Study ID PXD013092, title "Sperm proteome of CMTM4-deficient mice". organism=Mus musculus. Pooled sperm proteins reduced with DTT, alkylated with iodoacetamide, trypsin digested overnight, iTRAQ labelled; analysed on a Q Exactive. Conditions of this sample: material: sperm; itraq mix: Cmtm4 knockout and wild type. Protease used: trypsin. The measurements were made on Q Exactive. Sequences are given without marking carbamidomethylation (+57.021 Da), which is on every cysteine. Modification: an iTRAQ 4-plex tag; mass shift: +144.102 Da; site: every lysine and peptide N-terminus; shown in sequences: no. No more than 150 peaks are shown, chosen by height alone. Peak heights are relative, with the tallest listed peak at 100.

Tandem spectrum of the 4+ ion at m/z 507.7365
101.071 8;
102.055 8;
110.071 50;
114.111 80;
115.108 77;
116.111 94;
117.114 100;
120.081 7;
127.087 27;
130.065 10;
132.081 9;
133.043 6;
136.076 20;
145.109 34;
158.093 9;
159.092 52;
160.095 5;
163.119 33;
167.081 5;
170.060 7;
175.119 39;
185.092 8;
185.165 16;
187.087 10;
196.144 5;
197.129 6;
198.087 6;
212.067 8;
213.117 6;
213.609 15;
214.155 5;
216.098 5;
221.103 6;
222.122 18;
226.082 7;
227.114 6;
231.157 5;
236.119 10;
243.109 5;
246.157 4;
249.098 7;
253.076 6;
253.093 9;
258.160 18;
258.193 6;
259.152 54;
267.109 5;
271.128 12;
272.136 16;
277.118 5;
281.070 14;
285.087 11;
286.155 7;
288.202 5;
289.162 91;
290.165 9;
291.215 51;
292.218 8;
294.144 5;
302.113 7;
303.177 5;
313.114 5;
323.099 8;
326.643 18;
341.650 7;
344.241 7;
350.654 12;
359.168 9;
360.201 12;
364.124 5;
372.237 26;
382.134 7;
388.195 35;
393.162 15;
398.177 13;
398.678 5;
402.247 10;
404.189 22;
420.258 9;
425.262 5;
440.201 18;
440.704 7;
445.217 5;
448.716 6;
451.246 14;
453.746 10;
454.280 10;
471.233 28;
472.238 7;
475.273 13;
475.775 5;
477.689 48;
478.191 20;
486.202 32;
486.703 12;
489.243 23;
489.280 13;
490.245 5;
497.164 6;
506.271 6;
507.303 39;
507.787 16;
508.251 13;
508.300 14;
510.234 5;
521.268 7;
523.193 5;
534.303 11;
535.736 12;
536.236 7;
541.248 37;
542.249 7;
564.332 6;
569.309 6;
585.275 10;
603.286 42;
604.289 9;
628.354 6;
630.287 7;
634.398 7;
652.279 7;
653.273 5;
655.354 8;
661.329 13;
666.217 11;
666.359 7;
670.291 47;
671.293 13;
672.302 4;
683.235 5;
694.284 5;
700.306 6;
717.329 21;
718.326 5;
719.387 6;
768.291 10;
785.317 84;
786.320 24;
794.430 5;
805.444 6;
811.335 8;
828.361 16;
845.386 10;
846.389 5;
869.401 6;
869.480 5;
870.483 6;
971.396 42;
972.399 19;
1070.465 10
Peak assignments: 117.114 tag reporter, 116.111 tag reporter, 289.162 y2, 785.317 y6, 114.111 tag reporter, 115.108 tag reporter, 259.152 b1, 159.092 W immonium, 110.071 H immonium, 477.689 y7-17^2, 670.291 y5, 603.286 b4, 971.396 y7, 175.119 y1, 541.248 y4, 388.195 b2, 145.109 intact tag, 486.202 y7^2, 471.233 b3-18, 786.320 y6 iso1, 489.243 b3, 404.189 y3, 717.329 b5, 478.191 y7-17^2 iso1, 972.399 y7 iso1, 326.643 y5-18^2, 258.160 internal-VW-28, 272.136 y2-17, 828.361 b6-17, 393.162 y6^2, 671.293 y5 iso1, 486.703 y7^2 iso1, 271.128 y4^2, 360.201 a2, 535.736 y8^2, 1070.465 y8, 845.386 b6, 768.291 y6-17, 585.275 b4-18, 253.093 internal-HD, 604.289 b4 iso1, 158.093 y1-17, 290.165 y2 iso1, 101.071 Q immonium, 102.055 E immonium, 302.113 internal-WD, 382.134 internal-DEH, 652.279 y5-18, 249.098 internal-EH-18, 542.249 y4 iso1, 472.238 b3-18 iso1, 286.155 internal-VW, 536.236 y8^2 iso1, 700.306 b5-17, 497.164 internal-DEHD, 198.087 internal-TN-18, 718.326 b5 iso1, 243.109 internal-NQ, 216.098 internal-TN, 490.245 b3 iso1, 160.095 W immonium iso1, 267.109 internal-EH, 846.389 b6 iso1, 364.124 internal-DEH-18, 231.157 a1, 672.302 y5 iso2
Possible peptides:
#1 NETNNQIVWDEHDNR [0.99]
Mods: only the fixed ones; Calculated mass: 2026.9215 Da; Precursor error: -2.3 ppm; Matched intensity: 65%; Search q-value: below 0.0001; From protein: Tektin-2 (Tekt2, Q922G7); Measured neutral mass: 2026.917 Da; Order not shown by the fragments: none